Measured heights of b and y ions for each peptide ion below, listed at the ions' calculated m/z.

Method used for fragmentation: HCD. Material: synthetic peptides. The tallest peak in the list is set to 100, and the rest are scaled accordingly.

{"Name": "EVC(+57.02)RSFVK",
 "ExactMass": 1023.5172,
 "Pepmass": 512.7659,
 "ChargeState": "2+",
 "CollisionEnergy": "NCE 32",
 "mz": [147.113, 229.118, 246.181, 390.179, 398.710, 448.245, 480.282, 545.250, 632.282, 779.350, 796.413, 878.419],
 "intensity": [100, 3, 26, 8, 8, 22, 8, 7, 13, 92, 52, 93],
 "annotation": ["y1", "b2", "y2", "b6(2+)", "y6(2+)", "y7(2+)", "y4", "b4", "b5", "b6", "y6", "b7"]}

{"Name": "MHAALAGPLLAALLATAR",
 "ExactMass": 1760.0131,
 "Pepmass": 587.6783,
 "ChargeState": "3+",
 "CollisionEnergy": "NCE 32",
 "mz": [175.119, 347.204, 375.192, 418.241, 431.734, 488.276, 523.794, 531.325, 559.313, 595.302, 644.409, 652.324, 715.446, 786.483, 862.460, 899.567, 975.544, 1117.619],
 "intensity": [25, 22, 44, 89, 30, 59, 57, 100, 36, 23, 67, 86, 77, 89, 98, 28, 12, 25],
 "annotation": ["y1", "y3", "b8(2+)", "y4", "b9(2+)", "b10(2+)", "b11(2+)", "y5", "b12(2+)", "b6", "y6", "b7", "y7", "y8", "b9", "y9", "b10", "b12"]}

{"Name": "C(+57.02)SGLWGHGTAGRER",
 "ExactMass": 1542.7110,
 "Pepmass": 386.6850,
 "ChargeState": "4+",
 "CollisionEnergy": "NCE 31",
 "mz": [175.119, 248.070, 294.664, 295.155, 304.162, 305.091, 314.162, 345.188, 373.699, 376.188, 413.883, 432.890, 442.228, 470.739, 563.779, 588.321, 620.321, 648.831, 689.369, 746.390],
 "intensity": [21, 3, 1, 27, 3, 4, 15, 4, 55, 18, 4, 7, 28, 100, 70, 1, 4, 4, 2, 5],
 "annotation": ["y1", "b2", "y5(2+)", "y8(3+)", "y2", "b3", "y9(3+)", "y6(2+)", "y7(2+)", "y10(3+)", "y11(3+)", "y12(3+)", "y8(2+)", "y9(2+)", "y10(2+)", "y5", "y11(2+)", "y12(2+)", "y6", "y7"]}

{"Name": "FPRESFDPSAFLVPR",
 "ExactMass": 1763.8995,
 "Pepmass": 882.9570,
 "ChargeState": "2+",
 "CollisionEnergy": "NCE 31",
 "mz": [175.119, 272.172, 401.230, 567.764, 641.299, 760.896, 809.423, 879.400, 886.515, 1134.521, 1235.642, 1281.590, 1364.684, 1493.742],
 "intensity": [4, 8, 3, 4, 4, 4, 1, 92, 100, 3, 3, 1, 3, 4],
 "annotation": ["y1", "y2", "b3", "b10(2+)", "b11(2+)", "y13(2+)", "y14(2+)", "b7", "y8", "b10", "y11", "b11", "y12", "b13"]}